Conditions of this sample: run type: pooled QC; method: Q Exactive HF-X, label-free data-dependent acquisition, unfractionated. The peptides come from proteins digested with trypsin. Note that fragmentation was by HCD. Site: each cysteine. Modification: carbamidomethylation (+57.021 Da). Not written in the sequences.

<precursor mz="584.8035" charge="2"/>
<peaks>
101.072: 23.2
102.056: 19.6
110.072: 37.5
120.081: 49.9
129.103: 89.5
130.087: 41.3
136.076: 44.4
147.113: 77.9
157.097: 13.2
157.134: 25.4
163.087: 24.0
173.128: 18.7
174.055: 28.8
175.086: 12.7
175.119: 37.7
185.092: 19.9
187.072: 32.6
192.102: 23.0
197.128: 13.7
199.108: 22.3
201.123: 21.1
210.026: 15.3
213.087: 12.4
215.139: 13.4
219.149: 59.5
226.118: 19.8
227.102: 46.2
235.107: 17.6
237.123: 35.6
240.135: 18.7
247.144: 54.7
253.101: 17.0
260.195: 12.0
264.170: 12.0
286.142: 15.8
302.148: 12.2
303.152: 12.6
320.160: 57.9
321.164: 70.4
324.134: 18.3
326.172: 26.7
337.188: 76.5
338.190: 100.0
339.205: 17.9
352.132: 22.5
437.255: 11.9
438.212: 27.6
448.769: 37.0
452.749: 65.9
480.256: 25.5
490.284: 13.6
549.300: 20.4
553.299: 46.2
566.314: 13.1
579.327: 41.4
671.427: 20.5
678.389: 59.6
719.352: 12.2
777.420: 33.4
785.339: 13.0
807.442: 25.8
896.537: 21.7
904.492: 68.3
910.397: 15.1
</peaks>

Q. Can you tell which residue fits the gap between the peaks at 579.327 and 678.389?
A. A gap of 99.062 fits valine (V), residue mass 99.068.

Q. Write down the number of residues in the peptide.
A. A total of 10 residues.

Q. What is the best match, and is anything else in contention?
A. YTPEVVAAYR [99%]

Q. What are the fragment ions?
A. y8 at 904.492; y8++ at 452.749; y6 at 678.389; immonium Y at 136.076; y5 at 579.327; y1 at 175.119; a2 at 237.123; int(PEV) at 326.172; y7 at 807.442; y4 at 480.256; immonium E at 102.056

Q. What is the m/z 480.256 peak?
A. m/z: 480.256 | Ion: y4 | Description: the last 4 residues (AAYR), charge 1+